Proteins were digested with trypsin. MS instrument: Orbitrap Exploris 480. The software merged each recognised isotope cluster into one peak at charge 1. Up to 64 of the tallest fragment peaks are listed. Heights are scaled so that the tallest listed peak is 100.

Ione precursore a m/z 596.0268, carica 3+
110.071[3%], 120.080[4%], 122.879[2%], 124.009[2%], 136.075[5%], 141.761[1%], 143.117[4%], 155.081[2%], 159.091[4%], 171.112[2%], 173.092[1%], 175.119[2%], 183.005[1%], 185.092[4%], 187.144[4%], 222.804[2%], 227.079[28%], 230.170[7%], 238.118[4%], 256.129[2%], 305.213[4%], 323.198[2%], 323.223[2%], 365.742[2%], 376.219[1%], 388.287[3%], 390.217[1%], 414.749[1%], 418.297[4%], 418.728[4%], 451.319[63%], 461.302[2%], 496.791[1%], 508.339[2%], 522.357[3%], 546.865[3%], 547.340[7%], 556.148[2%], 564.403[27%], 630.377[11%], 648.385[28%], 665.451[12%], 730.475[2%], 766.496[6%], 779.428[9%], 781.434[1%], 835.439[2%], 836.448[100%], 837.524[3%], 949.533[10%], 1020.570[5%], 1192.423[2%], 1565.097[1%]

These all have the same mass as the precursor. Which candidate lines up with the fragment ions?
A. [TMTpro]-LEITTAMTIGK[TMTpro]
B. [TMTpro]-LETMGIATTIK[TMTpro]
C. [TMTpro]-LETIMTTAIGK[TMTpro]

B
Matched b and y ions per candidate: 4 for A, 11 for B and 5 for C.

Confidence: 0.99
Peak identities: 143.117 internal GI-28 | 155.081 internal AT-18 | 171.112 internal GI | 173.092 internal AT | 305.213 intact tag | 418.297 b1 | 451.319 y1 | 547.340 b2 | 564.403 y2 | 630.377 b3-18 | 648.385 b3 | 665.451 y3 | 766.496 y4 | 779.428 b4 | 836.448 b5 | 949.533 b6 | 1020.570 b7